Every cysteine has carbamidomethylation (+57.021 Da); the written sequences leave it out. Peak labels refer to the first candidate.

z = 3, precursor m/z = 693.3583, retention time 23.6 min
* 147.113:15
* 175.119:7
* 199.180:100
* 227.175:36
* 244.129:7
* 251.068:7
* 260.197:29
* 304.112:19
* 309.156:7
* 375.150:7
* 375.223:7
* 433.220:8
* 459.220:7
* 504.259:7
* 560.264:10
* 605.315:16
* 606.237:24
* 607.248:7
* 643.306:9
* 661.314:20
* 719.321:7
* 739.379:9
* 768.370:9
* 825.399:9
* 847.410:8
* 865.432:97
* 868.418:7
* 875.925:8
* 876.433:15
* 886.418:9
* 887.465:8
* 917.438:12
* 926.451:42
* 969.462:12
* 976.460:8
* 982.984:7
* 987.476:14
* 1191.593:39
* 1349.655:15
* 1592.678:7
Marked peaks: 147.113 -> y1 | 199.180 -> a2 | 227.175 -> b2 | 244.129 -> int. DK | 260.197 -> y2 | 375.150 -> int. TTGD | 375.223 -> y3 | 433.220 -> y7++ | 504.259 -> y4 | 605.315 -> y5 | 606.237 -> int. PYTED | 719.321 -> int. PYTEDI | 739.379 -> y13++ | 768.370 -> y6 | 825.399 -> y15++ | 847.410 -> y7-H2O | 865.432 -> y7 | 875.925 -> y16++ | 876.433 -> y16++ isotope | 917.438 -> y17-H2O++ | 926.451 -> y17++ | 976.460 -> y8-NH3 | 982.984 -> y18++ | 1191.593 -> y10 | 1349.655 -> y12
ID: IITTGDKGTPTQPYTEDIK
P(correct): 0.99
Runners-up: n/a
Mods: none; Molecular formula: C91H148N22O33; Monoisotopic mass: 2077.0579 Da; Intensity explained: 78%; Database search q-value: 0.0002; Measured neutral mass: 2077.053 Da

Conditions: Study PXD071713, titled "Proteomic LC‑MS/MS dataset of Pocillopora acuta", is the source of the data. The sample was obtained from Pocillopora acuta. Recorded for this sample: material: whole larvae (pool of 10); time: stage 4 settler. The peptides result from digestion with trypsin. Instrument: Q Exactive HF, HCD.